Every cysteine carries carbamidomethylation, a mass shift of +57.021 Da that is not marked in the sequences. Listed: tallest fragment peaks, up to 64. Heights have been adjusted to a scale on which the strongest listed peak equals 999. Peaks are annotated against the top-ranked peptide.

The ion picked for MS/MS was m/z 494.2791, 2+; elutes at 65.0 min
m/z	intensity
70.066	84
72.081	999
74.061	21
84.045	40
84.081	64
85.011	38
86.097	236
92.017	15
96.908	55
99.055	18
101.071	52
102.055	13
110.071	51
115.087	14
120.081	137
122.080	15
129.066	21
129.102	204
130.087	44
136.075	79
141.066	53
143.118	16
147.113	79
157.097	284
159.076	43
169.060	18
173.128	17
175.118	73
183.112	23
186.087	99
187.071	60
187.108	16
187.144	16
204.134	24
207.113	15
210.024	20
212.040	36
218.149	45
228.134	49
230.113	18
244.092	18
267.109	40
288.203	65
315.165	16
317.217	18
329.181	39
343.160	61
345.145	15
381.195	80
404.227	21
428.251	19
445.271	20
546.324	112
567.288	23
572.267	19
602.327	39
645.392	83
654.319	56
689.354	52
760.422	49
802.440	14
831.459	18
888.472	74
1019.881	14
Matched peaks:
ion	m/z
y(1) +K	147.113
y(2) +A	218.149
y(3) +V	317.217
y(4) +Q	445.271
y(5) +T	546.324
y(6) +V	645.392
y(7) +D	760.422
y(8) +A	831.459
y(9) +G	888.472
b(2) +VG	157.097
b(3) +A	228.134
b(4) +D	343.160
y(1)-NH3	130.087
y(4)-NH3	428.251
a(2)	129.102
a(4)	315.165
int. GA	129.066
int. AD-CO	159.076
int. AD	187.071
int. TQ	230.113
int. GAD	244.092
int. VTQ	329.181
Imm-V	72.081
Imm-T	74.061
Imm-Q-NH3	84.045
Imm-K-NH3	84.081
Imm-Q	101.071
ID: VGADVTQVAK 0.99
Elemental formula: C42H74N12O15 | Mass error: +4.0 ppm | Share of listed intensity explained: 61% | Cleavages seen: 9 of 9 | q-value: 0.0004 | Precursor neutral mass: 986.544 Da | Stretches of unproven order: none

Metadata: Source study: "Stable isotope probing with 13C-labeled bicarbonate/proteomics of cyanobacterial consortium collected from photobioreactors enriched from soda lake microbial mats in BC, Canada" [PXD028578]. The sample originates from Phormidium sp. OSCR. The proteins underwent trypsin digestion. Fragmentation was carried out by HCD, with Q Exactive as the instrument.